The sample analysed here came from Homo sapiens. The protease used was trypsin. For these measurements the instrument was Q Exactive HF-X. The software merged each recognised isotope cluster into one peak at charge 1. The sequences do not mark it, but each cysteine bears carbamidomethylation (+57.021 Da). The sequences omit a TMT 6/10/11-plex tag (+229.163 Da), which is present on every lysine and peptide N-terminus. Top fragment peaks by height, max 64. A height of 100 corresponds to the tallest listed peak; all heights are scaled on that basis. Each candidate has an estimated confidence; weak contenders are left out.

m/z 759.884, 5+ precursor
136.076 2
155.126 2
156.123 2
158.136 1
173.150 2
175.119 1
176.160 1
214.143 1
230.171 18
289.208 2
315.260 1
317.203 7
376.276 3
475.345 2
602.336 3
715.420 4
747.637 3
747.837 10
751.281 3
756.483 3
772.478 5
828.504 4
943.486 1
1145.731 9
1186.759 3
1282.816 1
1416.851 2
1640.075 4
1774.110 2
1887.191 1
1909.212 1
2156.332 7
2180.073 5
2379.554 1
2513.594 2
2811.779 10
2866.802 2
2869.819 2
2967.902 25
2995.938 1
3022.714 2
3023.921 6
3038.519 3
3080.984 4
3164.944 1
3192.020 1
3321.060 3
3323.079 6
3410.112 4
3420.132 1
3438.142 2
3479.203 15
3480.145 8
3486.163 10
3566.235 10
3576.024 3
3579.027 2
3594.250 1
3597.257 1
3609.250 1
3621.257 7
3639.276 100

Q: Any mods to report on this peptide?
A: No modification to report.

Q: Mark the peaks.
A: 376.276 [y1 +K] | 475.345 [y2 +V] | 772.478 [y5 +PAE] | 1186.759 [y7 +GK] | 1416.851 [y9 +TE] | 1774.110 [y10 +K] | 1887.191 [y11 +I] | 2156.332 [y14 +PTA] | 2513.594 [y15 +K] | 2967.902 [y17 +PK] | 3080.984 [y18 +L] | 3479.203 [y22] | 317.203 [b1 +S] | 602.336 [b4 +PST] | 715.420 [b5 +L] | 828.504 [b6 +L] | 1282.816 [b8 +PK] | 1640.075 [b9 +K] | 1909.212 [b12 +PTA] | 2379.554 [b14 +IK] | 3023.921 [b18] | 3192.020 [b20 +PA] | 3321.060 [b21 +E] | 3420.132 [b22 +V] | 289.208 [a1] | 2995.938 [a18] | 756.483 [precursor-NH3(5+)] | 230.171 [cleaved tag]

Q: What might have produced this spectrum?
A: SPSTLLPKKPTAIKTEGKPAEVK
Confidence in the match: 99%

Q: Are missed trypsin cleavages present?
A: 2; cleavage was missed after K8 and K14.

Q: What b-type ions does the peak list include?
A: b1, b4, b5, b6, b8, b9, b12, b14, b18, b20, b21 and b22.

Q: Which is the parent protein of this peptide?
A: Microtubule-associated protein 4 (MAP4, P27816), residues 825 to 847.